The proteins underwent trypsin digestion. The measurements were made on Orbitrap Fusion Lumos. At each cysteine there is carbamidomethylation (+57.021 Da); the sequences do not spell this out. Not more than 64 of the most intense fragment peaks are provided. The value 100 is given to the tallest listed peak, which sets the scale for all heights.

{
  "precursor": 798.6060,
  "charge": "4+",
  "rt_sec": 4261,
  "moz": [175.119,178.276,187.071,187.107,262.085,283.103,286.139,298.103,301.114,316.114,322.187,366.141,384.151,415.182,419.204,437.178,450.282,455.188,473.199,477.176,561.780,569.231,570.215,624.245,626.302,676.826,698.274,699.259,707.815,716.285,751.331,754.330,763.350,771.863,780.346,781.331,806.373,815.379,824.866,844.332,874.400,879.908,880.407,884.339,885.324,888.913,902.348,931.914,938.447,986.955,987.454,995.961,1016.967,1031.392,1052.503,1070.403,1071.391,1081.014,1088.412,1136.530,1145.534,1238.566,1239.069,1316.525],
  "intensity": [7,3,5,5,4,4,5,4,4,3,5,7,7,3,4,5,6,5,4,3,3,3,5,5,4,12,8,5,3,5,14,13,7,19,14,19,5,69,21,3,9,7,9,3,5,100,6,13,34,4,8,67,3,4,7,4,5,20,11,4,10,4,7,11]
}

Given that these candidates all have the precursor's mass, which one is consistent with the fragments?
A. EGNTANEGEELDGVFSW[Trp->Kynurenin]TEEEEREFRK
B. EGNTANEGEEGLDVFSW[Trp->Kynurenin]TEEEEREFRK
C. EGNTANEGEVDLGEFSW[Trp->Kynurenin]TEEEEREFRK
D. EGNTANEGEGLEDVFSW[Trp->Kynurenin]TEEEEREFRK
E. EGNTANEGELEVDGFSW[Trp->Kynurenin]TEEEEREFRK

Pick B, EGNTANEGEEGLDVFSW[Trp->Kynurenin]TEEEEREFRK. Totals of matched b and y ions: 18 for A, 21 for B, 14 for C, 17 for D and 14 for E.

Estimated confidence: 90%
Annotated peaks: {"b_2": 187.071, "b_3-H2O": 283.103, "int. GLD": 286.139, "int. EGE-H2O": 298.103, "b_3": 301.114, "int. EGE": 316.114, "b_4-H2O": 384.151, "int. EGLD": 415.182, "y_3": 450.282, "b_5-H2O": 455.188, "b_5": 473.199, "y_8^2+": 561.780, "b_6-H2O": 569.231, "b_6-NH3": 570.215, "y_9^2+": 626.302, "y_10^2+": 676.826, "b_7-H2O": 698.274, "b_7-NH3": 699.259, "b_7": 716.285, "y_11-NH3^2+": 763.350, "y_11^2+": 771.863, "y_12-H2O^2+": 806.373, "y_12^2+": 815.379, "y_13-H2O^2+": 879.908, "y_13-NH3^2+": 880.407, "b_9-H2O": 884.339, "b_9-NH3": 885.324, "y_13^2+": 888.913, "b_9": 902.348, "y_14^2+": 938.447, "y_15-H2O^2+": 986.955, "y_15-NH3^2+": 987.454, "y_15^2+": 995.961, "b_10": 1031.392, "y_16^2+": 1052.503, "b_11-H2O": 1070.403, "b_11-NH3": 1071.391, "y_17^2+": 1081.014, "b_11": 1088.412, "y_18-H2O^2+": 1136.530, "y_18^2+": 1145.534, "y_20^2+": 1238.566, "y_20^2+ isotope": 1239.069, "b_13": 1316.525}